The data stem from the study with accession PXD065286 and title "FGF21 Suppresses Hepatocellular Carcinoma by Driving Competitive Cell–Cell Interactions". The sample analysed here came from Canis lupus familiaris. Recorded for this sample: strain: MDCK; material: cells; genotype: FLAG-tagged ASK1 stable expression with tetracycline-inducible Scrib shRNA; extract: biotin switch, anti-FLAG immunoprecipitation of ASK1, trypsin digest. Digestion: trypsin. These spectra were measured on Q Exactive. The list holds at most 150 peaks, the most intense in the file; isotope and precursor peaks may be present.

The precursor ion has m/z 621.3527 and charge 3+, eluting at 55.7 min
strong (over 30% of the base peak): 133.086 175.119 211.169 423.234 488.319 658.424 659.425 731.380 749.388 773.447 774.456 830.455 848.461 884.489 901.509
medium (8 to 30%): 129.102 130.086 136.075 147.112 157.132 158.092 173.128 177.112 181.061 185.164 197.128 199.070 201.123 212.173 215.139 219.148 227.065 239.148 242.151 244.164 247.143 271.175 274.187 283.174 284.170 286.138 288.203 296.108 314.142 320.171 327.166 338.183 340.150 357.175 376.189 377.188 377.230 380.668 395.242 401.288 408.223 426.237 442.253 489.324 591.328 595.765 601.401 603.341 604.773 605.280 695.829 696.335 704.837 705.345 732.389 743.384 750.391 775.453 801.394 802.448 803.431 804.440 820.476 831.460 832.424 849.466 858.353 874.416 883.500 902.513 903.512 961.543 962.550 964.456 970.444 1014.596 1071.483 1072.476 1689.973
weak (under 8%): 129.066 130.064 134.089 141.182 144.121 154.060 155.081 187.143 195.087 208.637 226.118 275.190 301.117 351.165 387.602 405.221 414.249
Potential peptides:
  LATHPAGTVLQDGISLIR [0.98]
Modified residues: none; Chemical formula: C82H140N24O25; Intensity explained: 54%; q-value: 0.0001; Neutral mass: 1861.036 Da; Stretches of unproven order: L1-H4, P5-A6, G7-T8
Identified fragments:
129.066,int(AG)
157.132,a2
158.092,y1-NH3
173.128,int(TV-CO)
175.119,y1
201.123,int(TV)
226.118,int(PAG)
242.151,int(LQ)
271.175,y2-NH3
286.138,int(DGI)
288.203,y2
301.117,int(QDG)
327.166,int(PAGT)
357.175,int(LQD)
395.242,a4
401.288,y3
405.221,b4-H2O
423.234,b4
426.237,int(PAGTV)
442.253,y8-H2O++
488.319,y4
489.324,y4 13C
591.328,b6
601.401,y5
658.424,y6
659.425,y6 13C
731.380,b15++
749.388,b8
750.391,b8 13C
773.447,y7
774.456,y7 13C
775.453,y7 13C2
830.455,b9-H2O
831.460,b9-H2O 13C
848.461,b9
849.466,b9 13C
883.500,y8-H2O
884.489,y8-NH3
901.509,y8
902.513,y8 13C
903.512,y8 13C2
961.543,b10
962.550,b10 13C
1014.596,y9